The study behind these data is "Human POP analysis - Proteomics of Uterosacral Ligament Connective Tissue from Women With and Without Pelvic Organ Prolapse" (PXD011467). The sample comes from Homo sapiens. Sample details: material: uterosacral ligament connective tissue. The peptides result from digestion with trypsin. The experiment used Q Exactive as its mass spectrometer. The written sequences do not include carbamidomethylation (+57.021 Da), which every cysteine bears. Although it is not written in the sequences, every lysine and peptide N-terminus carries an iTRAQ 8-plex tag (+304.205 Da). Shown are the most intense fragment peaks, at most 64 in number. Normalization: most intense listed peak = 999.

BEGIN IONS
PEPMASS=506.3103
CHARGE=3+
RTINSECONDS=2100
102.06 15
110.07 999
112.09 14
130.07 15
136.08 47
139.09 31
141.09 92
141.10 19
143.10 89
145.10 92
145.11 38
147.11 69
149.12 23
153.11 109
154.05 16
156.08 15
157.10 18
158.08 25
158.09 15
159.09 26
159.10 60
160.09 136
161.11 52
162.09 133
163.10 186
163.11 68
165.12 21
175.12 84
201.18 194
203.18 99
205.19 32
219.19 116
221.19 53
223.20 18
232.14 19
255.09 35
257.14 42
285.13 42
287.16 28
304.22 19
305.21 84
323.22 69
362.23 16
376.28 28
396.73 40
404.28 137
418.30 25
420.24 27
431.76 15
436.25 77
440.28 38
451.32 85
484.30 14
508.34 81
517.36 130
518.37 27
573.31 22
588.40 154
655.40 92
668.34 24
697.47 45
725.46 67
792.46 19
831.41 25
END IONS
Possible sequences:
1. VLAHHFGK (confidence 0.99)
Precursor mass error: -2.9 ppm
Intensity explained: 43%
Bonds covered: 7 of 7
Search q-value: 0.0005
Taxon: Homo sapiens
Measured neutral mass: 1515.909 Da
Annotation: 451.32: y1, 508.34: y2, 655.40: y3, 792.46: y4, 396.73: y4++, 404.28: b1, 517.36: b2, 588.40: b3, 725.46: b4, 431.76: b5++, 376.28: a1, 697.47: a4, 257.14: internal HF-CO, 285.13: internal HF, 110.07: imm H